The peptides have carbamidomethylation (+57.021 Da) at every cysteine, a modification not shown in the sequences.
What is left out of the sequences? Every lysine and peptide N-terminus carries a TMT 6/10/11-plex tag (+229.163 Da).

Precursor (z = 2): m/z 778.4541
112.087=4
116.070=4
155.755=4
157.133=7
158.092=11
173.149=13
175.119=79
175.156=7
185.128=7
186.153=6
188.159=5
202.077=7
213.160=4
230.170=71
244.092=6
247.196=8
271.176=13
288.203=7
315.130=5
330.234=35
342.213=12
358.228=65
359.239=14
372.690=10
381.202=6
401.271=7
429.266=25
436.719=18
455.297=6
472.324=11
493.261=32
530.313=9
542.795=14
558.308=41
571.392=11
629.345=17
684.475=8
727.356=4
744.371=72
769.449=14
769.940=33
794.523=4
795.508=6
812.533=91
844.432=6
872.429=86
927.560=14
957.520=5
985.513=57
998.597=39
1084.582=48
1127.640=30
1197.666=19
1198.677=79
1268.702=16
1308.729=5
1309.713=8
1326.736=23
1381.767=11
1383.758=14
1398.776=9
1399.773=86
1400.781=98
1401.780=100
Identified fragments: 175.119 y1 +R; 288.203 y2 +L; 359.239 y3 +A; 472.324 y4 +I; 571.392 y5 +V; 684.475 y6 +I; 812.533 y7 +Q; 927.560 y8 +D; 998.597 y9 +A; 1127.640 y10 +E; 1198.677 y11 +A; 358.228 b1 +Q; 429.266 b2 +A; 558.308 b3 +E; 629.345 b4 +A; 744.371 b5 +D; 872.429 b6 +Q; 985.513 b7 +I; 1084.582 b8 +V; 1197.666 b9 +I; 1268.702 b10 +A; 158.092 y1-NH3; 271.176 y2-NH3; 342.213 y3-NH3; 455.297 y4-NH3; 795.508 y7-NH3; 330.234 a1; 401.271 a2; 530.313 a3; 844.432 a6; 957.520 a7; 769.449 precursor-H2O^2+; 769.940 precursor-NH3^2+; 157.133 internal IA-CO; 185.128 internal IA; 213.160 internal IV; 244.092 internal DQ; 315.130 internal ADQ; 112.087 R-NH3 immonium; 230.170 whole tag
Best hit: QAEADQIVIALR - very strong
Elemental formula: C65[13C]4H119N18[15N]O21
Precursor error: +0.3 ppm
Explained intensity: 69%
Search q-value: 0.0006
Measured neutral mass: 1554.894 Da

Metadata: The specimen is from Chryseobacterium sp. P567. Sample details: strain: WX1; material: cells; time: 24 h; medium: doxycycline degradation medium. Proteins were subjected to digestion with trypsin. The spectra come from Orbitrap Exploris 480, and fragmentation was by HCD.